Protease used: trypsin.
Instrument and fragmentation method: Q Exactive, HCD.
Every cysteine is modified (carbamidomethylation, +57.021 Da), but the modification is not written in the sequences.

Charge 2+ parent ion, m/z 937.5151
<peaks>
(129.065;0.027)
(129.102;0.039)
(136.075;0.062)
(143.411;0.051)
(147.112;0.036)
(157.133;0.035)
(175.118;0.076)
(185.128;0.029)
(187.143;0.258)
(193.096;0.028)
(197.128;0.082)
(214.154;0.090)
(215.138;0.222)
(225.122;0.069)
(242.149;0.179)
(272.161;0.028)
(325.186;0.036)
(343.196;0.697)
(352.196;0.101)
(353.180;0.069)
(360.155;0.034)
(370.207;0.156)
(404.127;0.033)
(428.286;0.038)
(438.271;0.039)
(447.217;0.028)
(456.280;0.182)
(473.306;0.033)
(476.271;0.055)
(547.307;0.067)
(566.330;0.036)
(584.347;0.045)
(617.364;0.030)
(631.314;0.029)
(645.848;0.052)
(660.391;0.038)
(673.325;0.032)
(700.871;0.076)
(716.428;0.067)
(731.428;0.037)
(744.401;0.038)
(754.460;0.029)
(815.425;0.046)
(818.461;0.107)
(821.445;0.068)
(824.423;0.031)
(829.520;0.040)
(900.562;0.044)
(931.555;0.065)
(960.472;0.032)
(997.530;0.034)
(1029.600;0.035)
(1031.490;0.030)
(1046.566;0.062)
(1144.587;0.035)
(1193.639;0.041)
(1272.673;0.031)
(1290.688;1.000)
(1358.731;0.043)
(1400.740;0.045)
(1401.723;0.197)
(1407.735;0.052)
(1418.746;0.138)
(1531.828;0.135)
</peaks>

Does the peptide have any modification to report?
Nope.

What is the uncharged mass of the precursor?
1873.016 Da, calculated as (m/z − 1.00728) × 2.

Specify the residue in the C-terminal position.
K (lysine).

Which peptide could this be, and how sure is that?
  TIQIQPFDISALASIEK (high)

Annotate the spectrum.
1290.688: y12; 343.196: b3; 187.143: a2; 215.138: b2; 1401.723: y13-NH3; 456.280: b4; 242.149: internal IQ; 370.207: internal QIQ; 1418.746: y13; 1531.828: y14; 818.461: y8; 214.154: internal IQ-CO; 197.128: b2-H2O; 700.871: y13-H2O++; 821.445: y15-H2O++; 547.307: y5; 1046.566: y10; 476.271: y4; 645.848: y12++; 1400.740: y13-H2O; 1193.639: y11; 438.271: b4-H2O; 129.102: y1-H2O; 428.286: a4; 660.391: y6; 731.428: y7; 566.330: b5-H2O; 325.186: b3-H2O; 147.112: y1; 157.133: internal AL-CO; 360.155: internal PFD; 1272.673: y12-H2O; 185.128: internal AL; 272.161: internal ISA

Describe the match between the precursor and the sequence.
theoretical_mz=937.5171; error=-2.2 ppm.

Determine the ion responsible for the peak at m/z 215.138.
The peak at m/z 215.138 is b2: the first 2 residues (TI), charge 1+.

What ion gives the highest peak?
The annotation at m/z 1290.688 is y12, which stands for the last 12 residues (PFDISALASIEK), charge 1+.

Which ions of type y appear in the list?
y1, y4, y5, y6, y7, y8, y10, y11, y12, y13 and y14.